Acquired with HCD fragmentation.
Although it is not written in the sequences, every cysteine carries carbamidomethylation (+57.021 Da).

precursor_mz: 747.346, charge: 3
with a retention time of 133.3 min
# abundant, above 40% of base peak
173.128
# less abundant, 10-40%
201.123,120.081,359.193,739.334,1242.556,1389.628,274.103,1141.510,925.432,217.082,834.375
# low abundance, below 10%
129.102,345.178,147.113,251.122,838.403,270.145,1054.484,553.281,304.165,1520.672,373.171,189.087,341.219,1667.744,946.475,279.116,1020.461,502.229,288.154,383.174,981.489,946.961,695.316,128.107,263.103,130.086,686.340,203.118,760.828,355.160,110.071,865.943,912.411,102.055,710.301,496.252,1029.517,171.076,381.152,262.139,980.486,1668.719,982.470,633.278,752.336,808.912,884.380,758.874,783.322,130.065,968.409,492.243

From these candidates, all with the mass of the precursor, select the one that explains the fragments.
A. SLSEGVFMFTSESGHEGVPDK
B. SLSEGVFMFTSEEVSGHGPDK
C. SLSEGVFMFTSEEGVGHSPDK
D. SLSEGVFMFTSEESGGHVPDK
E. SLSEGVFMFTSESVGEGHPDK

Answer: E
Tally of matched b and y ions: 18 for A, 18 for B, 17 for C, 17 for D and 21 for E.

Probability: 99%
Explained peaks: 173.128 a2, 201.123 b2, 120.081 Imm-F, 359.193 y3, 739.334 y7, 1242.556 y12, 1389.628 y13, 274.103 int SEG, 1141.510 y11, 925.432 y9, 217.082 int SE, 834.375 y15^2+, 129.102 y1-H2O, 147.113 y1, 251.122 int FM-CO, 838.403 y8, 270.145 b3-H2O, 1054.484 y10, 553.281 y5, 304.165 int GVF, 1520.672 y14, 373.171 int SEGV, 189.087 int TS, 1667.744 y15, 279.116 int FM, 1020.461 y19^2+, 288.154 b3, 695.316 y13^2+, 130.086 y1-NH3, 760.828 y14^2+, 110.071 Imm-H, 912.411 y17^2+, 102.055 Imm-E, 496.252 y4, 171.076 int TS-H2O, 381.152 int GEGH, 262.139 y2, 752.336 y14-NH3^2+, 968.409 y18-NH3^2+